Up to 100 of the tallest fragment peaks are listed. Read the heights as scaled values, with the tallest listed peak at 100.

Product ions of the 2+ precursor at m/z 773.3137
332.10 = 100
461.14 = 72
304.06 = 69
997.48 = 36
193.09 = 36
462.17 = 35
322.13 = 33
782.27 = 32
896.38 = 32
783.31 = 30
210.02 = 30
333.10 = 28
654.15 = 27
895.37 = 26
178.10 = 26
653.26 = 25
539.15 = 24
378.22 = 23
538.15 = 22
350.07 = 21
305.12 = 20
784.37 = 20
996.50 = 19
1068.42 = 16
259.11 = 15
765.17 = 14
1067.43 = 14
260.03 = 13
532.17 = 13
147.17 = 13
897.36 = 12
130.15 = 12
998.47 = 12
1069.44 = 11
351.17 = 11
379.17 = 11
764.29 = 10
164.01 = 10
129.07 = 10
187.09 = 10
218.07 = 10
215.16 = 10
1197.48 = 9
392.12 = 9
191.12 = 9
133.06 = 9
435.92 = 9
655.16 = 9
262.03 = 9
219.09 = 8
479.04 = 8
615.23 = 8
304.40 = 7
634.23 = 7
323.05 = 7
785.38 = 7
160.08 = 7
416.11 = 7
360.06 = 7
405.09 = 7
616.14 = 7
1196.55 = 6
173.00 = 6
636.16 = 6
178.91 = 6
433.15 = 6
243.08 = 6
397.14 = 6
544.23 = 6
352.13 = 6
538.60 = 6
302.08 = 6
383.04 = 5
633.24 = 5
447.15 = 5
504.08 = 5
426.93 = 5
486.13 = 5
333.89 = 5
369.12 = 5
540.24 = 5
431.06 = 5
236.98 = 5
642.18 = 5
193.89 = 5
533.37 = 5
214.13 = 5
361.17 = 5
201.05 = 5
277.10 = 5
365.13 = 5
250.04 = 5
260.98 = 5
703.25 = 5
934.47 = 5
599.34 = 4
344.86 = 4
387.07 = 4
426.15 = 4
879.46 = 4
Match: E(+57.02)YEATLEDC(+57.02)C(+57.02)AK, 80% or (+57.02)-EYEATLEDC(+57.02)C(+57.02)AK, 5%
Too few site-determining ions to place the modification firmly.
Precursor neutral mass: 1544.613 Da
Annotated peaks (top candidate): 332.10 b2-H2O | 461.14 b3-H2O | 322.13 a2 | 782.27 y6 | 895.37 y7 | 653.26 y5 | 378.22 y3 | 538.15 y4 | 350.07 b2 | 996.50 y8 | 1067.43 y9 | 532.17 b4-H2O | 147.17 y1 | 130.15 y1-NH3 | 129.07 y1-H2O | 218.07 y2 | 479.04 b3 | 1196.55 y10 | 636.16 y5-NH3 | 633.24 b5-H2O | 533.37 b4-H2O 13C | 201.05 y2-NH3

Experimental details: Peptides were generated by digestion with trypsin. Fragmentation | HCD. Expect fragment mass errors of up to 0.5 m/z.